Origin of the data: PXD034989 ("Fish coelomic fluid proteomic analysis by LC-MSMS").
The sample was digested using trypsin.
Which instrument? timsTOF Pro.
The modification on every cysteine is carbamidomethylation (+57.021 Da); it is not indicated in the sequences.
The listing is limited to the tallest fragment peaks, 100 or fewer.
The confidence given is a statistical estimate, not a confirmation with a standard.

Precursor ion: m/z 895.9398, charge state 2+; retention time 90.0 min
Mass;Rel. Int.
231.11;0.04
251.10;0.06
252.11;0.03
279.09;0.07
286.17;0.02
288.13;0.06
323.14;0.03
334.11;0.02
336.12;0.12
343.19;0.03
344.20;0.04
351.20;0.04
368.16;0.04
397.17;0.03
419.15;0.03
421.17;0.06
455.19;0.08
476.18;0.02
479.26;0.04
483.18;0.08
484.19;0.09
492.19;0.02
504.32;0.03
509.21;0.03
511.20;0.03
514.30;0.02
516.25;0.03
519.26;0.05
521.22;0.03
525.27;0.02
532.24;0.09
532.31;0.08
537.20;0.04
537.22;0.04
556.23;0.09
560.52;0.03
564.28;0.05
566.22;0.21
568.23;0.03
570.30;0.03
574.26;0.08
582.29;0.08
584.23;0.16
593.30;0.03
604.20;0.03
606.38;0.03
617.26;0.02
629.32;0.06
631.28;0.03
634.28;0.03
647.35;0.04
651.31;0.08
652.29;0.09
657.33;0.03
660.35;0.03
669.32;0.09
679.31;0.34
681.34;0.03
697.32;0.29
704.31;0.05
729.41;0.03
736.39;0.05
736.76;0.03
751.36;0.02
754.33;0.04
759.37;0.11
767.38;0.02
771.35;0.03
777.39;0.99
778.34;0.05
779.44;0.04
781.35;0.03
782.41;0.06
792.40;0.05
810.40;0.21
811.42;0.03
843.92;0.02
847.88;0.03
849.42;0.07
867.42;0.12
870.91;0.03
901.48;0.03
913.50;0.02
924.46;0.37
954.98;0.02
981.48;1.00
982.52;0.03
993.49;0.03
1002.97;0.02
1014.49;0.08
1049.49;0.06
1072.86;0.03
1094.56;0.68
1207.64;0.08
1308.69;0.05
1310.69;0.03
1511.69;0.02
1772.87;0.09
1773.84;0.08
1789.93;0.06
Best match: DYGFTILGFPSNQFGK [99%]
Mods: none
Monoisotopic mass: 1789.8675 Da
Error: -1.4 ppm
Intensity explained: 66%
Bonds covered: 11 of 15
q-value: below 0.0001
Observed mass: 1789.865 Da
Interpreted peaks:
a2	251.10
b2	279.09
b3	336.12
y3	351.20
a4	455.19
y4	479.26
b4	483.18
b5-H2O	566.22
int. PSNQF	574.26
b5	584.23
y5	593.30
int. PSNQFG	631.28
a6	669.32
b6-H2O	679.31
b6	697.32
y7-H2O	759.37
y7	777.39
a7	782.41
b7-H2O	792.40
b7	810.40
b8-H2O	849.42
b8	867.42
y8	924.46
y9	981.48
b9	1014.49
y10	1094.56
y11	1207.64
y12	1308.69